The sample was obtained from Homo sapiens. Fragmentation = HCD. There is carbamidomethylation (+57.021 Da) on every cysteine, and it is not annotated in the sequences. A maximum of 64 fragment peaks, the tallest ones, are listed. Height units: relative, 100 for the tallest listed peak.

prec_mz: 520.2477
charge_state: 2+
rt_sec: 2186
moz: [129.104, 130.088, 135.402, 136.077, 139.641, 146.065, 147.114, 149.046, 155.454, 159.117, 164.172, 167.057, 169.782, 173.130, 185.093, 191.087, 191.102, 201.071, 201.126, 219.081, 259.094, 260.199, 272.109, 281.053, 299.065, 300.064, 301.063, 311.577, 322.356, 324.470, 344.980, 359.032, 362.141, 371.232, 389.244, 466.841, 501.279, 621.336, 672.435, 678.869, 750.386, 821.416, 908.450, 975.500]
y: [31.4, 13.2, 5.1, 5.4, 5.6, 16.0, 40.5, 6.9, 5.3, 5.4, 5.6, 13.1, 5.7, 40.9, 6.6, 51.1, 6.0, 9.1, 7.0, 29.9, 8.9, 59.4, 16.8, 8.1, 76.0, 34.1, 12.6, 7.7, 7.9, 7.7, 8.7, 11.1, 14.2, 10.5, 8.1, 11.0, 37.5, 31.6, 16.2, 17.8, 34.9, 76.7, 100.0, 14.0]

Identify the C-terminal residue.
K (lysine).

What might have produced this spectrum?
MSAETMELK 99%

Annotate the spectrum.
{"129.10": "y_1-H2O", "130.09": "y_1-NH3", "147.11": "y_1", "191.09": "a_2", "201.07": "b_2-H2O", "219.08": "b_2", "260.20": "y_2", "272.11": "b_3-H2O", "362.14": "internal ETM", "371.23": "y_3-H2O", "389.24": "y_3", "621.34": "y_5", "750.39": "y_6", "821.42": "y_7", "908.45": "y_8"}

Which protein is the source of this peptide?
Butyrophilin subfamily 3 member A1 (BTN3A1, O00481), residues 58 to 66; the same sequence is also encoded elsewhere (other genes: 1).

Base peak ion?
m/z 908.450 represents y_8, namely the last 8 residues (SAETMELK), charge 1+.

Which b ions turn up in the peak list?
b2.

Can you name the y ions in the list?
y1, y2, y3, y5, y6, y7 and y8.